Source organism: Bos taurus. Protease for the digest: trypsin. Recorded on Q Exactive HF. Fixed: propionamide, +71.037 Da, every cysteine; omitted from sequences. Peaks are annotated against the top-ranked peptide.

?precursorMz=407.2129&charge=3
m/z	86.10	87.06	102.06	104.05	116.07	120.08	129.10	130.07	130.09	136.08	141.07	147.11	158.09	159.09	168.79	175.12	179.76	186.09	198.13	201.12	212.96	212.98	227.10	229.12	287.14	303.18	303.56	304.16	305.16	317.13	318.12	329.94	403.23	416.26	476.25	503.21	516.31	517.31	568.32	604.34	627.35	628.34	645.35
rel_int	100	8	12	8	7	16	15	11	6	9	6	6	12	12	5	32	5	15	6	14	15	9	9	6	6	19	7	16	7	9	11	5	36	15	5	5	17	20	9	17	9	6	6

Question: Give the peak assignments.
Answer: imm L/I 86.10 | a1+ 87.06 | imm M 104.05 | a2+ 158.09 | imm W 159.09 | y1+ 175.12 | b2+ 186.09 | internal LS 201.12 | y2+ 303.18 | b3+ 317.13 | internal MW 318.12 | y3+ 416.26 | b4+ 503.21 | y4+ 517.31 | y5+ 604.34

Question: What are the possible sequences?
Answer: NAMWLSTIQR
Conf.: very strong
Other contenders: n/a

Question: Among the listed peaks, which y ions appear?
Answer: y1, y2, y3, y4 and y5.